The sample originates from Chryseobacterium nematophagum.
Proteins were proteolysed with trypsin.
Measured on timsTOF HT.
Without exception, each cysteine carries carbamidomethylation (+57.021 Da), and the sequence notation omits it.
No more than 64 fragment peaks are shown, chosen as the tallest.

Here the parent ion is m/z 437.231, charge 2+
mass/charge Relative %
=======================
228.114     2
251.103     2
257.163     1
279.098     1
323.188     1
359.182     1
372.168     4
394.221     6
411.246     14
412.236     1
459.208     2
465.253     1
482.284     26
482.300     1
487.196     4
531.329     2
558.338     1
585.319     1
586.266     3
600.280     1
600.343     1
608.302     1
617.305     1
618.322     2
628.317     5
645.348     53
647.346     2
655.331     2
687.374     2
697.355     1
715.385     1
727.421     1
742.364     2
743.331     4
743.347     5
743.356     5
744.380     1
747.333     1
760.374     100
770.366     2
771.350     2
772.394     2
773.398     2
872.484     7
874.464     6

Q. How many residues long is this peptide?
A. 7 amino acid residues.

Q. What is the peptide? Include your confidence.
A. IDYAHVR
Certainty: 99%

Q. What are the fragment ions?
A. internal DY-CO at 251.103; y2-NH3 at 257.163; internal DY at 279.098; internal YAH at 372.168; y3-NH3 at 394.221; y3 at 411.246; y4-NH3 at 465.253; y4 at 482.284; internal DYAH at 487.196; b5 at 600.280; y5-NH3 at 628.317; y5 at 645.348; y6-H2O at 742.364; y6-NH3 at 743.347; y6 at 760.374